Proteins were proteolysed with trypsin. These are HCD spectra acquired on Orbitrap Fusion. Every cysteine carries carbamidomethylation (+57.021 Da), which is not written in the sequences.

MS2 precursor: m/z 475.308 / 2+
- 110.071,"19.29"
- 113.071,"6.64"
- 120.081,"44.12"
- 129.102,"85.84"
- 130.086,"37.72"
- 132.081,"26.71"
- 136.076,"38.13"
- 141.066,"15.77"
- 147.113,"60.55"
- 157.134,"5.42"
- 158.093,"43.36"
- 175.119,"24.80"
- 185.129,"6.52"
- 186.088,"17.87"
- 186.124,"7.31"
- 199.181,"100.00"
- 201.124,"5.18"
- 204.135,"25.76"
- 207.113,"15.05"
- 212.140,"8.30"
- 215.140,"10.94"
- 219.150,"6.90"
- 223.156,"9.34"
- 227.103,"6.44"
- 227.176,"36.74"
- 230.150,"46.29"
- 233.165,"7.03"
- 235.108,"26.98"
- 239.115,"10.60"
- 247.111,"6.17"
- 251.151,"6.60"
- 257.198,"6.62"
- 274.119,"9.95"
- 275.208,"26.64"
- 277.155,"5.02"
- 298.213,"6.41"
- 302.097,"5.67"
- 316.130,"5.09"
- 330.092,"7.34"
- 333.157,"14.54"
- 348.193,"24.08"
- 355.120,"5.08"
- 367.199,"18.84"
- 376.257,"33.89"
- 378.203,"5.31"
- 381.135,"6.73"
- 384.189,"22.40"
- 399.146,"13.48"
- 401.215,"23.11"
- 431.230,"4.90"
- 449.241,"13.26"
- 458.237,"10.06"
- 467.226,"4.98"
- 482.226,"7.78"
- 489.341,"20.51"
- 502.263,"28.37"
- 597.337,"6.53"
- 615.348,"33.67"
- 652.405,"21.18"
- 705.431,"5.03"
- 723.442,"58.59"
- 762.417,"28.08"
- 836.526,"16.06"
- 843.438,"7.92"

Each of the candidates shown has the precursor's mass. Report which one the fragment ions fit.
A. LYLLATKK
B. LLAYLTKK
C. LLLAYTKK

B, i.e. LLAYLTKK. Count of matched b and y ions: 5 for A, 9 for B and 6 for C.

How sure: high, 99%
Labelled peaks: 129.102 is y1-H2O; 130.086 is y1-NH3; 136.076 is imm Y; 147.113 is y1; 199.181 is a2; 227.176 is b2; 257.198 is y2-H2O; 275.208 is y2; 298.213 is b3; 348.193 is internal LAY; 376.257 is y3; 378.203 is internal YLT; 449.241 is internal AYLT; 489.341 is y4; 652.405 is y5; 705.431 is y6-H2O; 723.442 is y6; 836.526 is y7